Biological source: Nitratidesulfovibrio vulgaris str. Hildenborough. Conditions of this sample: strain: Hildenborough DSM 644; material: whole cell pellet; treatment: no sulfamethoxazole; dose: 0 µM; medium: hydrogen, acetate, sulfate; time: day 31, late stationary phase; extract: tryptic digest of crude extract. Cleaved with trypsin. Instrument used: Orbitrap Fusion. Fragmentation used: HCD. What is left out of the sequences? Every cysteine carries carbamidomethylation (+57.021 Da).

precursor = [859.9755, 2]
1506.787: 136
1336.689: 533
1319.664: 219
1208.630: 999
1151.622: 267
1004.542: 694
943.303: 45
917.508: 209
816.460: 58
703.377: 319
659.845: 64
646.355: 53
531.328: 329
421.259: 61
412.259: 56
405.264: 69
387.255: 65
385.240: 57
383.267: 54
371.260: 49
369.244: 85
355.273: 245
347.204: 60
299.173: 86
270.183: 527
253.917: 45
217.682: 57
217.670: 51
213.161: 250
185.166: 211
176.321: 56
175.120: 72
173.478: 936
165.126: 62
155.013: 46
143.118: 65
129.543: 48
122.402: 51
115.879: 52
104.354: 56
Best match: VLGIQGFSTLGDALTAR (firm, 99%)
Modified residues: none
Molecular formula: C76H127N21O24
Monoisotopic mass: 1717.9363 Da
Precursor mass error: +0.1 ppm
Matched intensity: 70%
Cleavages seen: 12 of 16
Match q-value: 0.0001
Precursor neutral mass: 1717.936 Da
Order not shown by the fragments: V1-L2, G6-F7, A13-L14, T15-A16
Ions assigned:
1208.630  y12
1004.542  y10
1336.689  y13
270.183  b3
531.328  y5
703.377  y7
213.161  b2
355.273  a4
1319.664  y13-17
185.166  a2
917.508  y9
1506.787  y15
299.173  internal GIQ
175.120  y1
659.845  y13-18^2+
347.204  y3
816.460  y8
412.259  internal LGIQ
383.267  b4
646.355  y6